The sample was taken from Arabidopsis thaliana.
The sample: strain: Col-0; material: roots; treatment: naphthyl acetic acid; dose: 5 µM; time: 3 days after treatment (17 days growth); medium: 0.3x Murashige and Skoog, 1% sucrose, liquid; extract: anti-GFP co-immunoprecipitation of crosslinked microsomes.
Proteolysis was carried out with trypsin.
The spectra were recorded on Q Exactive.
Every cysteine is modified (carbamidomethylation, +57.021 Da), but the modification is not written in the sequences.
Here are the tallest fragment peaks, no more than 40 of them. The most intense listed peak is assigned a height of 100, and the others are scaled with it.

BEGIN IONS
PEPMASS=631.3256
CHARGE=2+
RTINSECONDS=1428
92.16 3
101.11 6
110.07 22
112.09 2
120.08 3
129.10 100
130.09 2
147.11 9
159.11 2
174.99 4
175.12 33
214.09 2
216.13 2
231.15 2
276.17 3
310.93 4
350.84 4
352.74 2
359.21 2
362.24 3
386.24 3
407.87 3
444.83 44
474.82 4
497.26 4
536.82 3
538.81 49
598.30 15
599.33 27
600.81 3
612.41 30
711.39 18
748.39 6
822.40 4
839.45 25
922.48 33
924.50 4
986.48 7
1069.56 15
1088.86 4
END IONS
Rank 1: KFM[Oxidation]QLTNAHR
How sure: 99%
Theoretical neutral mass: 1260.6397 Da | Precursor mass error: -2.4 ppm | Share of listed intensity explained: 42% | Bond coverage: 6 of 9 | Stretches of unproven order: K1-F2, N7-H9
Annotated peaks: 101.11 a1; 110.07 imm. H; 112.09 imm. R-NH3; 120.08 imm. F; 175.12 y1; 276.17 b2; 497.26 y4; 598.30 y5; 599.33 prec-CH4SO 2+; 711.39 y6; 839.45 y7; 922.48 y8-CH4SO; 986.48 y8; 1069.56 y9-CH4SO